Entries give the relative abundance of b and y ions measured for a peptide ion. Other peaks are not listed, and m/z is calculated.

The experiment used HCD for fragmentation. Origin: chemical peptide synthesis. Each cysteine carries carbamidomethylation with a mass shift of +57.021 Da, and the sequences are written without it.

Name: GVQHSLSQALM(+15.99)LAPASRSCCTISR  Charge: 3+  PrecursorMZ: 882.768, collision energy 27
157.097/257 [b2+], 175.119/400 [y1+], 285.156/200 [b3+], 422.215/743 [b4+], 509.247/714 [b5+], 622.331/429 [b6+]
647.803/486 [y11++], 683.322/143 [y12++], 709.363/314 [b7+], 739.864/257 [y13++], 804.414/257 [b16++], 837.421/143 [b8+]
905.442/286 [y16++], 908.458/143 [b9+], 969.471/314 [y17++], 1012.987/1000 [y18++], 1069.529/600 [y19++], 1086.011/171 [b20++]
1113.045/915 [y20++], 1181.575/486 [y21++]

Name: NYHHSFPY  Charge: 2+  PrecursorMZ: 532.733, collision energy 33
182.081/90 [y1+], 279.134/1000 [y2+], 320.135/30 [b5++], 393.670/30 [b6++], 415.172/170 [b3+], 426.202/20 [y3+]
442.196/10 [b7++], 552.231/120 [b4+], 639.263/160 [b5+], 650.293/10 [y5+], 786.332/140 [b6+], 787.352/70 [y6+]

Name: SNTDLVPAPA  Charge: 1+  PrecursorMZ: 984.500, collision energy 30
187.108/1000 [y2+], 258.145/70 [y3+], 303.130/60 [b3+], 355.198/410 [y4+], 418.157/190 [b4+], 531.241/220 [b5+]
630.309/140 [b6+]

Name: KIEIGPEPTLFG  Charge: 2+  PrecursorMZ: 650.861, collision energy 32
223.108/1000 [y2+], 242.186/40 [b2+], 336.192/60 [y3+], 371.229/80 [b3+], 384.219/30 [b7++], 432.745/30 [b8++]
483.269/70 [b9++], 484.313/170 [b4+], 534.292/140 [y5+], 539.811/20 [b10++], 541.334/60 [b5+], 638.387/10 [b6+]
767.430/350 [b7+], 817.409/30 [y8+], 930.493/20 [y9+], 965.530/310 [b9+], 1078.614/470 [b10+]

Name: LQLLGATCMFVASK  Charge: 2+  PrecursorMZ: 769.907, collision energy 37
147.113/70 [y1+], 234.145/90 [y2+], 242.150/1000 [b2+], 305.182/120 [y3+], 355.234/240 [b3+], 404.250/100 [y4+]
551.319/100 [y5+], 682.359/30 [y6+], 842.390/50 [y7+], 943.438/60 [y8+], 1014.475/30 [y9+], 1071.496/140 [y10+]
1184.580/70 [y11+], 1297.664/50 [y12+]

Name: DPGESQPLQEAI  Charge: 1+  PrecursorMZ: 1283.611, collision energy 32
203.139/60 [y2+], 213.087/90 [b2+], 270.108/80 [b3+], 399.151/450 [b4+], 460.240/80 [y4+], 486.183/130 [b5+]
614.242/620 [b6+], 670.377/1000 [y6+], 711.294/100 [b7+], 824.378/260 [b8+], 952.437/100 [b9+], 1081.480/110 [b10+]

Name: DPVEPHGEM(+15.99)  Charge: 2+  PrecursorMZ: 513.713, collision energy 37
166.053/390 [y1+], 213.087/670 [b2+], 295.096/30 [y2+], 312.155/210 [b3+], 352.117/110 [y3+], 441.198/90 [b4+]
456.200/180 [y8++], 489.176/470 [y4+], 586.229/1000 [y5+], 715.272/240 [y6+], 732.331/20 [b7+], 814.340/270 [y7+]

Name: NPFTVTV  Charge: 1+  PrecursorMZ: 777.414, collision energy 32
212.103/524 [b2+], 219.134/222 [y2+], 318.202/48 [y3+], 359.171/1000 [b3+], 460.219/556 [b4+], 559.287/127 [b5+]
660.335/111 [b6+], 663.371/79 [y6+]

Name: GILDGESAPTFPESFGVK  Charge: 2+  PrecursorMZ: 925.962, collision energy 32
147.113/50 [y1+], 171.113/130 [b2+], 246.181/20 [y2+], 284.197/50 [b3+], 303.203/70 [y3+], 399.224/40 [b4+]
450.271/70 [y4+], 537.303/140 [y5+], 554.787/40 [y10++], 585.288/20 [b6+], 590.306/20 [y11++], 666.346/20 [y6+]
672.320/30 [b7+], 698.343/10 [y13++], 743.357/40 [b8+], 763.398/620 [y7+], 910.467/130 [y8+], 1011.515/60 [y9+]
1108.567/1000 [y10+], 1179.604/180 [y11+], 1266.636/210 [y12+], 1395.679/30 [y13+], 1452.701/70 [y14+], 1567.728/60 [y15+]

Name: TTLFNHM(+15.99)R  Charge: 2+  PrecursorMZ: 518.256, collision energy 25
203.103/385 [b2+], 316.187/154 [b3+], 322.154/154 [y2+], 360.666/231 [y5++], 417.208/1000 [y6++], 459.213/231 [y3+]
467.732/385 [y7++], 573.256/461 [y4+], 720.325/692 [y5+], 833.409/539 [y6+]

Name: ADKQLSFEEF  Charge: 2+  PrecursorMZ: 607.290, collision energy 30
166.086/1000 [y1+], 187.071/74 [b2+], 295.129/149 [y2+], 315.166/64 [b3+], 424.171/53 [y3+], 443.225/192 [b4+]
460.230/64 [b8++], 524.751/21 [b9++], 556.309/309 [b5+], 571.240/32 [y4+], 643.341/128 [b6+], 658.272/21 [y5+]
771.356/11 [y6+], 790.409/128 [b7+], 919.452/160 [b8+], 1027.510/43 [y8+], 1048.495/106 [b9+], 1142.536/11 [y9+]

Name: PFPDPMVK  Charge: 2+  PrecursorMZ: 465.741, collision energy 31
147.113/100 [y1+], 245.128/320 [b2+], 246.181/110 [y2+], 343.681/90 [y6++], 377.222/30 [y3+], 417.215/30 [y7++]
457.208/40 [b4+], 474.274/1000 [y4+], 589.301/60 [y5+], 685.301/20 [b6+], 686.354/780 [y6+], 833.423/140 [y7+]

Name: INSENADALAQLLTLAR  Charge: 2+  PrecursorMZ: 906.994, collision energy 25
175.119/120 [y1+], 228.134/190 [b2+], 246.156/250 [y2+], 315.166/100 [b3+], 359.240/220 [y3+], 444.209/110 [b4+]
460.288/550 [y4+], 558.252/90 [b5+], 573.372/330 [y5+], 629.289/130 [b6+], 685.394/10 [y13++], 686.456/300 [y6+]
744.316/130 [b7+], 749.915/10 [y14++], 793.431/100 [y15++], 814.515/450 [y7+], 815.353/160 [b8+], 850.452/60 [y16++]
885.552/1000 [y8+], 928.437/140 [b9+], 998.636/530 [y9+], 999.474/70 [b10+], 1069.673/390 [y10+], 1127.533/80 [b11+]
1184.700/620 [y11+], 1240.617/100 [b12+], 1255.737/260 [y12+], 1353.701/70 [b13+], 1369.780/290 [y13+], 1454.749/30 [b14+]
1498.822/70 [y14+], 1567.833/20 [b15+], 1585.854/120 [y15+], 1638.870/10 [b16+]

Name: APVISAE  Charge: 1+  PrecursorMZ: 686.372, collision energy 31
148.060/60 [y1+], 169.097/250 [b2+], 219.098/150 [y2+], 268.166/1000 [b3+], 306.130/90 [y3+], 381.250/300 [b4+]
419.214/110 [y4+], 468.282/180 [b5+], 539.319/80 [b6+], 615.335/70 [y6+]